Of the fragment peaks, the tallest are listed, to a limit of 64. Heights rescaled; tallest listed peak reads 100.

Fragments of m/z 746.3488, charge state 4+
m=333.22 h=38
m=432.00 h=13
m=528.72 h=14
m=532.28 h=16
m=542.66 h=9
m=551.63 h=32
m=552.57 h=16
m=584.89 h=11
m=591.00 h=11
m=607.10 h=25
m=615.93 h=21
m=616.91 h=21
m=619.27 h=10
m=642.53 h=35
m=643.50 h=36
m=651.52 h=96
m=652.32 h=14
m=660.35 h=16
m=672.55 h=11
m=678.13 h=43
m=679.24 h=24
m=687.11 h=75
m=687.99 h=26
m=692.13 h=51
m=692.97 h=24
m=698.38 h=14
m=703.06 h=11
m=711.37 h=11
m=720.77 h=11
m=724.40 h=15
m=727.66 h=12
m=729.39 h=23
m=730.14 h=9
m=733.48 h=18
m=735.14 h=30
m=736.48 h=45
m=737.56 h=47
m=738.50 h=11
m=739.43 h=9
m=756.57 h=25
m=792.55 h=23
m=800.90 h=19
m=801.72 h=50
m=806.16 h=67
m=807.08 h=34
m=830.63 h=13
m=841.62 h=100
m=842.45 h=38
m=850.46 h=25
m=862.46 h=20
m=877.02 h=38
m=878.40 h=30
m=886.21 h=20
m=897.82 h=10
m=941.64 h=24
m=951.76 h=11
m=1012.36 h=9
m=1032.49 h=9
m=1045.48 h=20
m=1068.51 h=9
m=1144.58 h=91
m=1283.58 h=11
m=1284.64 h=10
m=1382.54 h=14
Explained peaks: 532.28 y4; 619.27 y5 +S; 733.48 y6 +N; 862.46 y7 +E; 432.00 y7^2; 615.93 y11^2; 651.52 y12^2 +A; 687.11 y13^2 +A; 736.48 y14^2 +V; 800.90 y15^2 +E; 850.46 y16^2 +V; 886.21 y17^2 +A; 951.76 y18^2 +M; 1283.58 b12; 1382.54 b13 +V; 756.57 b14^2 +E; 806.16 b15^2 +V; 841.62 b16^2 +A; 877.02 b17^2 +A; 941.64 b18^2 +E; 1284.64 b12 iso1
Best candidate: SASAYETEELMAVEVAAEPAAENSPM[Oxidation]LR
Confidence: 0.90
Lower-ranked matches: none in contention
Elemental formula: C125H200N32O48S2
Calculated monoisotopic mass: 2981.3634 Da
Intensity explained: 40%
Bond coverage: 13 of 27
Source protein: Peptidase S8/S53 domain-containing protein (B2M23_13750, A0AAC9QW08)
Organism: Eubacterium limosum
Measured neutral mass: 2981.366 Da
Stretches of unproven order: S1-L10, P19-A21, P25-R28

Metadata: The biological source of the sample is Eubacterium limosum. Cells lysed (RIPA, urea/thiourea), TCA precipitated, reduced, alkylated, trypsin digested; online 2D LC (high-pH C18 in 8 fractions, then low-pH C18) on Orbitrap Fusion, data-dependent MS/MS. The sample: strain: ATCC 8486; genome: CP019962.1; material: cells; treatment: gamma-butyrobetaine as growth substrate; dose: 50 mM; medium: defined anaerobic low salt medium. Protein digestion was performed with trypsin. Spectrometer: Orbitrap Fusion. Expect fragment mass errors of up to 0.5 m/z.